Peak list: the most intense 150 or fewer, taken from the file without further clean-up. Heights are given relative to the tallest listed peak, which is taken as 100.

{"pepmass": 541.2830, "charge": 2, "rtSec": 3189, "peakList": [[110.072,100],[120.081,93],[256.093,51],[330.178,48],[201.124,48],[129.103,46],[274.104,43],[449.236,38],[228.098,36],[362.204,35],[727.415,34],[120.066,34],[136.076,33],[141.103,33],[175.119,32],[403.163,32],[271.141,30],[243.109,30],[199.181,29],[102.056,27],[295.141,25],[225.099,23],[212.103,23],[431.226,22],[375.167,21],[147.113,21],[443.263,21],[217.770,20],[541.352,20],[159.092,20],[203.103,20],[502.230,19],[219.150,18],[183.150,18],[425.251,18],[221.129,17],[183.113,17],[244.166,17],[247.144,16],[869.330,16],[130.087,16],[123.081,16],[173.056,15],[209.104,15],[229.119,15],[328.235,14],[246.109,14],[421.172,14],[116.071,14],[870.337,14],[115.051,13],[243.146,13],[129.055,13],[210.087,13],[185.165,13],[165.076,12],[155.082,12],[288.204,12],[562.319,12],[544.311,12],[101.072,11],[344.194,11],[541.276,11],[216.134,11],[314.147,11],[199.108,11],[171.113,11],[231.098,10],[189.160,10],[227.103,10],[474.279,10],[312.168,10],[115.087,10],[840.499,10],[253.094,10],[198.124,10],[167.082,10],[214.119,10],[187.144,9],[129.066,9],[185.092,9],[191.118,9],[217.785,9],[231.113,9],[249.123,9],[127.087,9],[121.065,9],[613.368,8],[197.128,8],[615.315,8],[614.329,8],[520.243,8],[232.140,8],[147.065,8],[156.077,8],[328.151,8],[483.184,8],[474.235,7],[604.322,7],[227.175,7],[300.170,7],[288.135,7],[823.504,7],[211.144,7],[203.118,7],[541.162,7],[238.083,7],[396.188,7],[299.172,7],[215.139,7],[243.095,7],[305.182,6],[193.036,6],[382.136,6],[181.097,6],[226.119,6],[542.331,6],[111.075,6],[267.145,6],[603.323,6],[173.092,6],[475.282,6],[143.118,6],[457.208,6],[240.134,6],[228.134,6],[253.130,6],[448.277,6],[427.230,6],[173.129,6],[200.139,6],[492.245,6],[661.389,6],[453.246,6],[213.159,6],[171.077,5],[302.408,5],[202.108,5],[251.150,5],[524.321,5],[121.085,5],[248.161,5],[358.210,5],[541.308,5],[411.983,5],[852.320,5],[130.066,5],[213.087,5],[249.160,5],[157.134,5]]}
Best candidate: DGTFVISK[GG]T (very strong, 99%)
Monoisotopic mass: 1080.5451 Da
Mass error: +5.8 ppm
Explained intensity: 25%
Protein: Phosphatidylglycerophosphatase and protein-tyrosine phosphatase 1 (PTPMT1, Q8WUK0)
Protein positions: 193-201
Organism: Homo sapiens
Neutral mass: 1080.551 Da
Assigned peaks:
102.056	y1-H2O
120.066	y1
120.081	immonium F
121.085	immonium F M+1
173.056	b2
246.109	a3
256.093	b3-H2O
274.104	b3
344.194	y2-H2O
362.204	y2
403.163	b4-H2O
421.172	b4
425.251	ISK[GG]-H2O internal
431.226	y3-H2O
443.263	ISK[GG] internal
449.236	y3
492.245	a5
502.230	b5-H2O
520.243	b5
542.331	VISK[GG] internal
544.311	y4-H2O
562.319	y4
615.315	b6-H2O
661.389	y5

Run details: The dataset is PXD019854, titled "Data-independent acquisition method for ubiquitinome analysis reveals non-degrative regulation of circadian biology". Sample from Homo sapiens. Recorded for this sample: strain: U2OS; material: cells; treatment: MG132 (proteasome inhibitor); dose: 10 µM; time: 4 h; medium: DMEM with 10% fetal bovine serum; extract: diGly (K-ε-GG) antibody enrichment; fraction: pool P1. The protease here was trypsin. Instrument = Q Exactive; fragmentation = HCD.